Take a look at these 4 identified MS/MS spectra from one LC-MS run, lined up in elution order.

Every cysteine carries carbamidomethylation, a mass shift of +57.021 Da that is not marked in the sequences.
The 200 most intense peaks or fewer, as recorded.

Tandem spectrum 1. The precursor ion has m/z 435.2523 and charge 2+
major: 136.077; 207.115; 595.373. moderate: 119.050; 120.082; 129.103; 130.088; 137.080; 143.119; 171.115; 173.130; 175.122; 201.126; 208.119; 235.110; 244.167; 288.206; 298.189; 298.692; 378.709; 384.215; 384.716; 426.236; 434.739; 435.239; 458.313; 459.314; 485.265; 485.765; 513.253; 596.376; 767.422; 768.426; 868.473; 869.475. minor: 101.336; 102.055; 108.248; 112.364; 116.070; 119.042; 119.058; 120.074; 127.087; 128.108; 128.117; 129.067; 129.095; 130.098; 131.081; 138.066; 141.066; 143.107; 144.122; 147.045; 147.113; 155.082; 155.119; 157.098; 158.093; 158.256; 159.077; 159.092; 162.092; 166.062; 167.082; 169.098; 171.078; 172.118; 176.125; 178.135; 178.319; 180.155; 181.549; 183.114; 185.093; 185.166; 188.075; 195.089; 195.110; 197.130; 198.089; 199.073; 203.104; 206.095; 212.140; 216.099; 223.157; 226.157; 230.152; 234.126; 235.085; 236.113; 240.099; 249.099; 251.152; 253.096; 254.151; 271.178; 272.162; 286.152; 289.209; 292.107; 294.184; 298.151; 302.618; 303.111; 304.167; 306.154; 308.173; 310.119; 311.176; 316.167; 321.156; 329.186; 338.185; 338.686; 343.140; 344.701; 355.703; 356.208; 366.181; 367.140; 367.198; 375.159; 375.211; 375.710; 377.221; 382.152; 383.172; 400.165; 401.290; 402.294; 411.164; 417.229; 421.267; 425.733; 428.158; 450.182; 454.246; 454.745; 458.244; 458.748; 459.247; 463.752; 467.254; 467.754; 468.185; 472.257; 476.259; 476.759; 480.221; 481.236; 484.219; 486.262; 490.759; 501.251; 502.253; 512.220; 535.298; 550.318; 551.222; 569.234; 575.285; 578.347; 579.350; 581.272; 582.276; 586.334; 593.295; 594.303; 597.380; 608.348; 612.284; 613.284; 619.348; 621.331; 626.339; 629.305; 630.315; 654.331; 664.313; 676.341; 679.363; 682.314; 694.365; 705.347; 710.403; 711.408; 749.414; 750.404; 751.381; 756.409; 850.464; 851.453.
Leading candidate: IHDFLPK - fairly confident, 90%
Formula: C42H64N10O10
Calculated mass: 868.4807 Da
Labelled peaks:
378.709,y6^2+
244.167,y2
129.103,y1-H2O
130.088,y1-NH3
513.253,b4
120.082,imm. F
338.185,a3
251.152,b2
147.113,y1
366.181,b3
226.157,y2-H2O
619.348,y5
626.339,b5
756.409,y6
223.157,a2

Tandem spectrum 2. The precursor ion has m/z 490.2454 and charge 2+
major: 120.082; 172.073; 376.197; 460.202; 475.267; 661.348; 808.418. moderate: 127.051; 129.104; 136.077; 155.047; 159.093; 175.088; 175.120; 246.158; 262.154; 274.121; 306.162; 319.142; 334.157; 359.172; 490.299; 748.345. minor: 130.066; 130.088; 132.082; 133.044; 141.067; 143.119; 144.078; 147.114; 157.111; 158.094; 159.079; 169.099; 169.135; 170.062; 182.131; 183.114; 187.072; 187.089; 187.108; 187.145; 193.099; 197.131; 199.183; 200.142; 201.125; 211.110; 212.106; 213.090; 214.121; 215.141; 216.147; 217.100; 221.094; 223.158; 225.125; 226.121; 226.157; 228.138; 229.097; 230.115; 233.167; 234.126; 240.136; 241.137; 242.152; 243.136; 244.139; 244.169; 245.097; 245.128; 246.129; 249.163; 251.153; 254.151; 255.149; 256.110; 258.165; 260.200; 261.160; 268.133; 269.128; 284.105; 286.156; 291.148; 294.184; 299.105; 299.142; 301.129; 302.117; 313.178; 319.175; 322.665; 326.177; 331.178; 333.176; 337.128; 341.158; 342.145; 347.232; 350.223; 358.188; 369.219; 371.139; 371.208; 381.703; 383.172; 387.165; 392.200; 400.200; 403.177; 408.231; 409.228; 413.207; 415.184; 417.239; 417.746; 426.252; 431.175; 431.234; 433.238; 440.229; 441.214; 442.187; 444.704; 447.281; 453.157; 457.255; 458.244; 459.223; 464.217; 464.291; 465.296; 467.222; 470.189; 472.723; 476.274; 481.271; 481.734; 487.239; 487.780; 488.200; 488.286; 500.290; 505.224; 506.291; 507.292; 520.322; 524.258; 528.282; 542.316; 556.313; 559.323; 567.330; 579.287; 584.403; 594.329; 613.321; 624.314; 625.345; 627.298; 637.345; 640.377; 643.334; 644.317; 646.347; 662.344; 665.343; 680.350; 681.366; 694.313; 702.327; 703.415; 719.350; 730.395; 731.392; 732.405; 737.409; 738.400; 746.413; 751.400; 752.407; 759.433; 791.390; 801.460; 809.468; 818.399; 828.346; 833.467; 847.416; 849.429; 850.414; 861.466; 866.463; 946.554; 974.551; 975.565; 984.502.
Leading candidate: GNFWVNSR - confident, 99%
Formula: C44H62N14O12
Calculated mass: 978.4672 Da
Labelled peaks:
475.267,y4
661.348,y5
808.418,y6
120.082,imm. F
172.073,b2
376.197,y3
159.093,imm. W
155.047,b2-NH3
319.142,b3
175.120,y1
306.162,int(FW-CO)
334.157,int(FW)
359.172,y3-NH3
262.154,y2
644.317,y5-NH3
245.128,y2-NH3
302.117,b3-NH3
458.244,y4-NH3
322.665,y5-NH3^2+
158.094,y1-NH3
505.224,b4
291.148,a3
144.078,a2
488.200,b4-NH3
643.334,y5-H2O
457.255,y4-H2O
791.390,y6-NH3
214.121,int(VN)
358.188,y3-H2O
481.734,precursor-NH3^2+
301.129,b3-H2O
400.200,int(WVN)
331.178,y5^2+
246.129,y2-NH3 iso1
157.111,y1-H2O
476.274,y4 iso1
Probable second peptide in the scan: ERLEHPVLHVSWNDAR (4+, m/z 490.26): y2 246.158, b2 286.156, b4 528.282, b5 665.343, y6 748.345, y7 847.416, b7 861.466, b8 974.551

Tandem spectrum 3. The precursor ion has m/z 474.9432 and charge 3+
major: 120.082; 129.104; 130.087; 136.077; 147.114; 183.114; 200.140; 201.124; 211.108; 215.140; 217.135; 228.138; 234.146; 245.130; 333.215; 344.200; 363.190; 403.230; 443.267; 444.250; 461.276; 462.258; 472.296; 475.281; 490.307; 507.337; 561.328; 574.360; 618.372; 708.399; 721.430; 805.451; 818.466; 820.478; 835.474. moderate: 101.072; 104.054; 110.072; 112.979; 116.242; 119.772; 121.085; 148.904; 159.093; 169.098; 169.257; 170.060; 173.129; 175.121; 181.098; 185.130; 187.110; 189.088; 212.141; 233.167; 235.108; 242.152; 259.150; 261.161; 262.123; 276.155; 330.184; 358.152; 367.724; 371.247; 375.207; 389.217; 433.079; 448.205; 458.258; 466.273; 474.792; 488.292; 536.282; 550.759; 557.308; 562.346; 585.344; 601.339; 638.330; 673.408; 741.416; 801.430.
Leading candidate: KFLTQPFVVSEK - confident, 99%
Formula: C68H107N15O18
Calculated mass: 1421.7919 Da
Labelled peaks:
129.104,y1-H2O
147.114,y1
120.082,imm. F
363.190,y3
561.328,y5
462.258,y4
805.451,y7
618.372,b5
472.296,b4-H2O
444.250,y4-H2O
344.200,int(PFV)
403.230,y7^2+
443.267,int(PFVV)
708.399,y6
130.087,y1-NH3
490.307,b4
101.072,imm. Q
601.339,b5-NH3
458.258,y8-H2O^2+
276.155,y2
371.247,b3-H2O
121.085,imm. F iso1

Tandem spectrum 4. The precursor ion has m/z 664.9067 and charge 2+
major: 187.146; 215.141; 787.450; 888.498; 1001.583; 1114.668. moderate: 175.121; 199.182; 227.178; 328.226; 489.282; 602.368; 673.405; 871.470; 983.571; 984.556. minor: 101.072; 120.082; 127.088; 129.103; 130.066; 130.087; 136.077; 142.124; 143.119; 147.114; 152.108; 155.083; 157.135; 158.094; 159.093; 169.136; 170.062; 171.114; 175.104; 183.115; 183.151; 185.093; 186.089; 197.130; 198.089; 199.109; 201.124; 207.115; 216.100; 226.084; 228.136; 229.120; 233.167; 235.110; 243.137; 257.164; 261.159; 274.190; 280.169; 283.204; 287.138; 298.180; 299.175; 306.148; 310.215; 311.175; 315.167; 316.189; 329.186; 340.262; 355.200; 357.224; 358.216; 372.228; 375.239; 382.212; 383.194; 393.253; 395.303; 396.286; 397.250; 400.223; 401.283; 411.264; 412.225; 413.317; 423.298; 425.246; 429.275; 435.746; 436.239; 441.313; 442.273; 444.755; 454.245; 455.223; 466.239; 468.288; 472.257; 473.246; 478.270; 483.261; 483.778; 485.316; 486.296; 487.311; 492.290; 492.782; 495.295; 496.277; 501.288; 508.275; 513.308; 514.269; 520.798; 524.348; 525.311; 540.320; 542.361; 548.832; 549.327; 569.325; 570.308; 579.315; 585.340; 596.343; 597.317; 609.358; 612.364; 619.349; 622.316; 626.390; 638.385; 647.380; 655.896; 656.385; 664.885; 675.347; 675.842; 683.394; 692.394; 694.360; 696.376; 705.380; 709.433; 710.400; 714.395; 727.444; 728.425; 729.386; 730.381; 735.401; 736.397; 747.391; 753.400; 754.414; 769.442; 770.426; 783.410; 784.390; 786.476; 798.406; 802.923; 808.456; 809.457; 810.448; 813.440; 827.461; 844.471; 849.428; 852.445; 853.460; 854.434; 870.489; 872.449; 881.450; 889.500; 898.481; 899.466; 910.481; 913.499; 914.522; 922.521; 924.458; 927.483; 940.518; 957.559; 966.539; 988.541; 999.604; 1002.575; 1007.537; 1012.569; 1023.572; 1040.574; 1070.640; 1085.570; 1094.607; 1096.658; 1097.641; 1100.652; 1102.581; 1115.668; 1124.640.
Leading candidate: TLILTNALNTVR - confident, 99%
Formula: C58H105N17O18
Calculated mass: 1327.7823 Da
Labelled peaks:
888.498,y8
1001.583,y9
215.141,b2
187.146,a2
1114.668,y10
787.450,y7
328.226,b3
673.405,y6
602.368,y5
199.182,int(LI-CO)
489.282,y4
227.178,int(LI)
175.121,y1
983.571,y9-H2O
984.556,y9-NH3
871.470,y8-NH3
548.832,y10-H2O^2+
492.290,y9-H2O^2+
310.215,b3-H2O
375.239,y3
770.426,y7-NH3
870.489,y8-H2O
1096.658,y10-H2O
1097.641,y10-NH3
400.223,int(LTNA)
472.257,y4-NH3
274.190,y2
441.313,b4
216.100,int(TN)
287.138,int(TNA)
585.340,y5-NH3
727.444,b7
889.500,y8 iso1
329.186,int(LTN)
655.896,precursor-H2O^2+
524.348,b5-H2O
197.130,b2-H2O
656.385,precursor-NH3^2+
413.317,a4
228.136,int(LN)
299.175,int(NAL)
549.327,y10-NH3^2+
444.755,y8^2+
709.433,b7-H2O
257.164,y2-NH3
492.782,y9-NH3^2+
201.124,int(TV)
158.094,y1-NH3
423.298,b4-H2O
311.175,int(LTN-H2O)
340.262,int(LIL)
358.216,y3-NH3
1115.668,y10 iso1
436.239,y8-NH3^2+
435.746,y8-H2O^2+
357.224,y3-H2O
186.089,int(NA)
542.361,b5
769.442,y7-H2O
198.089,int(TN-H2O)
442.273,int(ILTN)
315.167,int(NTV)
183.115,int(TV-H2O)

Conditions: The proteins had been digested by trypsin. Which instrument and fragmentation? Orbitrap Fusion Lumos and HCD.